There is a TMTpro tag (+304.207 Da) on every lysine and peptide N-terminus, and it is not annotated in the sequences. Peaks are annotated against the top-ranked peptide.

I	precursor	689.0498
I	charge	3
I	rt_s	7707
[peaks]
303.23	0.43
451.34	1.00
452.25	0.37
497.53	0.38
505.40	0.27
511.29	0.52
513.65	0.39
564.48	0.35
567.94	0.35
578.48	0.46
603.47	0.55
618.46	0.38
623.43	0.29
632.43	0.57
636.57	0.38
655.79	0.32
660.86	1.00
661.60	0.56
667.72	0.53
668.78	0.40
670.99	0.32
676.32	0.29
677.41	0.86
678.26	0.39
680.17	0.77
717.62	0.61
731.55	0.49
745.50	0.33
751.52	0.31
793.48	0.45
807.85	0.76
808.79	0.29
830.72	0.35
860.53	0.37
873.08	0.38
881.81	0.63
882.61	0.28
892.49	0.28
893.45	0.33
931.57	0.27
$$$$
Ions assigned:
y2+	303.23
y5+	632.43
y6+	745.50
y7+	860.53
y8+	931.57
b2+	505.40
b3+	618.46
b4+	731.55
b7++	567.94
b8++	603.47
b9++	660.86
b10++	717.62
Peptide matches:
- AEIIHH(ox)LADLLTDQR: 35%
- AEIIH(ox)HLADLLTDQR: 35%
Observed mass: 2064.128 Da

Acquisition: The sample was taken from Homo sapiens. Protease used: trypsin. Acquisition: CID on Orbitrap Fusion Lumos. Fragment masses are of low resolution, good to about 0.5 m/z.